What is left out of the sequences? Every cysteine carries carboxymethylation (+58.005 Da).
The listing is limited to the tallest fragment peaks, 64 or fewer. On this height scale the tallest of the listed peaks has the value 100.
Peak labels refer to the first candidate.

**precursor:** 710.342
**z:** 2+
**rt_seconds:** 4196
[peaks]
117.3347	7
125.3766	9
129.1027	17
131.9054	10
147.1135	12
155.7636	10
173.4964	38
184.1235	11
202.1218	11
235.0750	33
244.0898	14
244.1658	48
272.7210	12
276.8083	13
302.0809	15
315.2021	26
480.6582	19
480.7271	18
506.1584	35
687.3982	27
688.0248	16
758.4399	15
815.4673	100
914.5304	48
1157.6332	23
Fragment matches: 147.1135: y1 +K; 244.1658: y2 +P; 315.2021: y3 +A; 687.3982: y7; 758.4399: y8 +A; 815.4673: y9 +G; 914.5304: y10 +V; 1157.6332: y13 +GGE; 506.1584: b5; 129.1027: y1-H2O; 302.0809: b3-H2O; 235.0750: a2
Likeliest peptide: CTGGEVGATSALAPK [very high]
Formula: C58H98N16O23S; Theoretical neutral mass: 1418.6711 Da; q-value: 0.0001; Protein's organism: Homo sapiens; Observed mass: 1418.669 Da

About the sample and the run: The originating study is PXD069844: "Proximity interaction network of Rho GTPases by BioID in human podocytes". The specimen is from Homo sapiens. enzyme=trypsin. The experiment used Orbitrap Fusion as its mass spectrometer.